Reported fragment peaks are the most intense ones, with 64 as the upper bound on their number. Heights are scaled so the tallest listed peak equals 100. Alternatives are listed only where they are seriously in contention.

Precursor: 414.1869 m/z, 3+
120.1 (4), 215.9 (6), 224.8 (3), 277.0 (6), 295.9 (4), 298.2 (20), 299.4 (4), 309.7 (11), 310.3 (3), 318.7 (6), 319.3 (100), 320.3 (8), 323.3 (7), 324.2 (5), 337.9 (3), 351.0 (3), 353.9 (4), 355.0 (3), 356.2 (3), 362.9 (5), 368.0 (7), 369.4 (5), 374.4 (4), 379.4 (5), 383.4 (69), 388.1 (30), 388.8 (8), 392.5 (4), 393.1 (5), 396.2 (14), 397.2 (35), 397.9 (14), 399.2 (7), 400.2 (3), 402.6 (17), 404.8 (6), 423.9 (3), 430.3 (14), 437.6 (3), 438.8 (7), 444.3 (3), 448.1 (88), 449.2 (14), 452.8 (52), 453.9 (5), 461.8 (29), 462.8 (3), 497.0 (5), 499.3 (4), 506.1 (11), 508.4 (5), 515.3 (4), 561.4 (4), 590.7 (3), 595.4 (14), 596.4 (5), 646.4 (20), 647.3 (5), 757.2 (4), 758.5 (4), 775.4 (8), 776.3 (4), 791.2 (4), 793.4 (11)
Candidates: {"TEHMFFEGSR": 0.99}
Modified residues: none
Chemical formula: C54H77N15O17S
Intensity explained: 60%
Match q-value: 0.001
Organism: Trypanosoma brucei
Order taken from the database: T1-E2, H3-M4, G8-R10
What each peak is: {"immonium F": 120.1, "y5^2": 298.2, "y3": 319.3, "b6-H2O^2": 388.1, "b6^2": 397.2, "y4-H2O": 430.3, "y4": 448.1, "y4 isotope": 449.2, "b7-H2O^2": 452.8, "b7^2": 461.8, "b4": 499.3, "y8^2": 506.1, "y5": 595.4, "y5 isotope": 596.4, "b5": 646.4, "b5 isotope": 647.3, "b6-H2O": 775.4, "b6-H2O isotope": 776.3, "b6": 793.4}

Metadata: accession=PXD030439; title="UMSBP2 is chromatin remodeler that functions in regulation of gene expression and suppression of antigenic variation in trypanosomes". The sample under study is from Trypanosoma brucei. Cell lysate passed over TbUMSBP2 affinity column; high-salt eluates separated by SDS-PAGE, bands excised and trypsin-digested; peptides analysed by LC-MS/MS on LTQ Orbitrap. The sample: material: cell lysate; treatment: affinity pull-down with TbUMSBP2 bait; extract: high-salt eluate, SDS-PAGE gel band, tryptic digest. The protease used was trypsin. MS/MS on LTQ Orbitrap, fragmentation by CID. Fragment masses are of low resolution, good to about 0.5 m/z.